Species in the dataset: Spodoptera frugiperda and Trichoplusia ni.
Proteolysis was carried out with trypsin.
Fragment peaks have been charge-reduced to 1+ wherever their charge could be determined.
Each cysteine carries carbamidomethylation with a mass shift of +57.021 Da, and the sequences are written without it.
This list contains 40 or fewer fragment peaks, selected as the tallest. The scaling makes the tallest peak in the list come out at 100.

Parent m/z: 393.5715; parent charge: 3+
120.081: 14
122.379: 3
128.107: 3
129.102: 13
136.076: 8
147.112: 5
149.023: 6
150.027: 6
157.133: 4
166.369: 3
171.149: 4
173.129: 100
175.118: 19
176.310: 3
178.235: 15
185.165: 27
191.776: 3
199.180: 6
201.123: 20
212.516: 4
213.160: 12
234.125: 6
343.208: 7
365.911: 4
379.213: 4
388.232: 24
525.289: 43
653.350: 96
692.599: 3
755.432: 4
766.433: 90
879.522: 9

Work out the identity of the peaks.
173.129 a2, 175.118 y1, 185.165 int(VL-CO), 201.123 b2, 213.160 int(VL), 388.232 y4, 525.289 y5, 653.350 y7, 766.433 y8, 879.522 y9

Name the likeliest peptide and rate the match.
#1 TVVLLGAHGVGR | 0.99

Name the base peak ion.
The ion a2 accounts for m/z 173.129: the first 2 residues (TV), charge 1+, minus CO.

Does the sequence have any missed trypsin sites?
Missed cleavages: none.